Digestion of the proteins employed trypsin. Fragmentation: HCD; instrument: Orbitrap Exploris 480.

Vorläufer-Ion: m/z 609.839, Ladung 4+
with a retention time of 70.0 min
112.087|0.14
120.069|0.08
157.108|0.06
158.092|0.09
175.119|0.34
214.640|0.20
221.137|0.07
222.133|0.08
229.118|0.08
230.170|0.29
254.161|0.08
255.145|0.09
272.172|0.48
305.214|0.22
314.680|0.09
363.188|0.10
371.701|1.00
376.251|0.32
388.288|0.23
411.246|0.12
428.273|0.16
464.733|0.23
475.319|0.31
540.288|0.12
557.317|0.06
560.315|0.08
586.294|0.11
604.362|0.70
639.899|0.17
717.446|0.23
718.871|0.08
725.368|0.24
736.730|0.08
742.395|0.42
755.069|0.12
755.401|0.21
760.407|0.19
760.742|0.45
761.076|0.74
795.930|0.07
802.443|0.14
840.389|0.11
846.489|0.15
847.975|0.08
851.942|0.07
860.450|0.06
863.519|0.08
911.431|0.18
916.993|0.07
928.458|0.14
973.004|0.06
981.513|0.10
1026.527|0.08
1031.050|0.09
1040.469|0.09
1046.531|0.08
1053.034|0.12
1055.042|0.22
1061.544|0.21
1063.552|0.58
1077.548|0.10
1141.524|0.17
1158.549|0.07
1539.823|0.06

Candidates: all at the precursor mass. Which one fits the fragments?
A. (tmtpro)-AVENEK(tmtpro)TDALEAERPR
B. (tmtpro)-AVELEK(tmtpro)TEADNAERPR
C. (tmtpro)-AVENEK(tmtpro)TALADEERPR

Pick B, (tmtpro)-AVELEK(tmtpro)TEADNAERPR. Looking at matched b and y ions, we get 12 for A, 23 for B and 11 for C.

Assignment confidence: very high, 99%
Fragment matches:
| m/z | ion |
|---|---|
| 175.119 | y1 |
| 272.172 | y2 |
| 428.273 | y3 |
| 214.640 | y3^2+ |
| 557.317 | y4 |
| 314.680 | y5^2+ |
| 742.395 | y6 |
| 371.701 | y6^2+ |
| 928.458 | y8 |
| 464.733 | y8^2+ |
| 1158.549 | y10 |
| 795.930 | y11^2+ |
| 860.450 | y12^2+ |
| 916.993 | y13^2+ |
| 981.513 | y14^2+ |
| 1031.050 | y15^2+ |
| 376.251 | b1 |
| 475.319 | b2 |
| 604.362 | b3 |
| 717.446 | b4 |
| 846.489 | b5 |
| 639.899 | b6^2+ |
| 847.975 | b10^2+ |
| 157.108 | y1-H2O |
| 158.092 | y1-NH3 |
| 254.161 | y2-H2O |
| 255.145 | y2-NH3 |
| 411.246 | y3-NH3 |
| 540.288 | y4-NH3 |
| 725.368 | y6-NH3 |
| 363.188 | y6-NH3^2+ |
| 840.389 | y7-NH3 |
| 911.431 | y8-NH3 |
| 1040.469 | y9-NH3 |
| 1141.524 | y10-NH3 |
| 851.942 | y12-NH3^2+ |
| 973.004 | y14-NH3^2+ |
| 229.118 | internal VE |
| 112.087 | Imm-R-NH3 |
| 305.214 | whole tag |